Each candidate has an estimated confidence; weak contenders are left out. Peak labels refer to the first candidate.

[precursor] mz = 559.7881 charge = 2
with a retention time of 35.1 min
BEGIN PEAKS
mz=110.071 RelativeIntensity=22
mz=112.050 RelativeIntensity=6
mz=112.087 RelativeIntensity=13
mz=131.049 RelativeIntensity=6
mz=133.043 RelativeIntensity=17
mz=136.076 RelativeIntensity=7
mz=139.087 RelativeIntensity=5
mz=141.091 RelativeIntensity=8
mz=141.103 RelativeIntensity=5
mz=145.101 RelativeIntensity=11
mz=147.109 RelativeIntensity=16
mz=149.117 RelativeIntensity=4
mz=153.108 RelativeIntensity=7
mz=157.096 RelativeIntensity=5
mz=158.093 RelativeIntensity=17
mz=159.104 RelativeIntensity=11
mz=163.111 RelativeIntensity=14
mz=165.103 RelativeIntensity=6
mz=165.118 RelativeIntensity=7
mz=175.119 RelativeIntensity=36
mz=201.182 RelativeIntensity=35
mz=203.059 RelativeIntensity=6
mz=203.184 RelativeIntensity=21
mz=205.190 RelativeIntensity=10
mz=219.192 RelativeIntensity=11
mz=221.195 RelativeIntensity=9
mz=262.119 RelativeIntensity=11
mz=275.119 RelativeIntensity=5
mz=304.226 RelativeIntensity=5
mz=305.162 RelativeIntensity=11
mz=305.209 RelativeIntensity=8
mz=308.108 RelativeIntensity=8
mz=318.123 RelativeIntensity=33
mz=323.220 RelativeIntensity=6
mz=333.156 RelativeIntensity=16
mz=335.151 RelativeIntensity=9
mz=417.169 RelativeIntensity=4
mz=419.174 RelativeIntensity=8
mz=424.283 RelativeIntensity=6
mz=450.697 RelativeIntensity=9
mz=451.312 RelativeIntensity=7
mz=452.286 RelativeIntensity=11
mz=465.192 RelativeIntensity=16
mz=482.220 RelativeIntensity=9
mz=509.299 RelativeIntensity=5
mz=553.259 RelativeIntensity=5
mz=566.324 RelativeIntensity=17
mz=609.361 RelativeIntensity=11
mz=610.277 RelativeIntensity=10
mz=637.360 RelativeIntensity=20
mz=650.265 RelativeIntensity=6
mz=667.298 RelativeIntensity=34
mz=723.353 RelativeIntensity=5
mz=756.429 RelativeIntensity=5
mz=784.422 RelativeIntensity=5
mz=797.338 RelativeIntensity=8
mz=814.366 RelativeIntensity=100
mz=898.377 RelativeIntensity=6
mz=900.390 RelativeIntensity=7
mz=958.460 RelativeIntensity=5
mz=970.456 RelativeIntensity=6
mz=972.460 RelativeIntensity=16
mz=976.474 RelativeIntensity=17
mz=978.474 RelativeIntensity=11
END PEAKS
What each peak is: {"112.087": "imm(R-NH3)", "133.043": "imm(C(cam))", "158.093": "y1-NH3", "175.119": "y1", "318.123": "y2-NH3", "333.156": "internal GGAF", "335.151": "y2", "424.283": "a1", "452.286": "b1", "465.192": "y3-NH3", "482.220": "y3", "509.299": "b2", "553.259": "y4", "566.324": "b3", "610.277": "y5", "637.360": "b4", "650.265": "y6-NH3", "667.298": "y6", "784.422": "b5"}
Top candidate: [iTRAQ8plex]-FGGAFC[Carbamidomethyl]R (0.99)
Modifications: an iTRAQ 8-plex tag on the N-terminus and carbamidomethylation on C6
Calculated mass: 1117.5646 Da
Precursor mass error: -2.6 ppm
Backbone bonds with an ion: 6 of 6
Protein: Purine rich element binding protein B (PURB, A0A452E7Q9)
Taxon: Capra hircus
Neutral mass: 1117.562 Da

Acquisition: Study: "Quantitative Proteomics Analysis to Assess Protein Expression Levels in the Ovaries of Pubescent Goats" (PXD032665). Derived from Capra hircus. Digestion protease: trypsin. Analysis was carried out on Q Exactive HF.